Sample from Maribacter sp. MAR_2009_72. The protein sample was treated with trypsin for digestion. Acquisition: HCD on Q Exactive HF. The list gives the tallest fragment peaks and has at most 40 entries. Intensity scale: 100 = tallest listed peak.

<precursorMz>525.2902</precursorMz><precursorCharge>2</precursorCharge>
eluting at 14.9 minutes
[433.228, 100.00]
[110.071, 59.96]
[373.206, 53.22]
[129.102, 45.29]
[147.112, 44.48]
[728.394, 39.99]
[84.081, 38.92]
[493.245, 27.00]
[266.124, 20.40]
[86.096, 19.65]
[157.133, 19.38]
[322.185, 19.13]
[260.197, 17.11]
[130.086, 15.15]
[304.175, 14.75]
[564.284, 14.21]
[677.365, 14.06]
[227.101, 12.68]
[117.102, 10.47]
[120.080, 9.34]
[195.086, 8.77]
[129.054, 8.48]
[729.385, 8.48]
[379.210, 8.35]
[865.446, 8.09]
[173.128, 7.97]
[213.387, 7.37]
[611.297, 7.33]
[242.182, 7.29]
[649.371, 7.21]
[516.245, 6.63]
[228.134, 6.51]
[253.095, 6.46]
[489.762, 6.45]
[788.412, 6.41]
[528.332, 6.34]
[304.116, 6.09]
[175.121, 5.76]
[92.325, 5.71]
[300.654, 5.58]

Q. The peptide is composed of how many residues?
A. 10 residues.

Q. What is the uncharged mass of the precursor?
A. From (m/z − 1.00728) × 2 we get 1048.566 Da.

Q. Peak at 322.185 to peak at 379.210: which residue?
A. gap=57.025; residue=glycine (G); residue mass=57.021

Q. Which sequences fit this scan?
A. AIHGGQIPEK, confident, 99%

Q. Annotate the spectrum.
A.
84.08	K-NH3 immonium
86.10	L/I immonium
110.07	H immonium
129.10	y1-H2O
130.09	y1-NH3
147.11	y1
157.13	a2
195.09	internal HG
227.10	internal PE
304.18	b3-H2O
322.19	b3
373.21	y3
379.21	b4
433.23	y8²⁺
489.76	y9²⁺
564.28	b6
649.37	a7
677.37	b7
728.39	y7
865.45	y8

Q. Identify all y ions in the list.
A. y1, y3, y7, y8 and y9.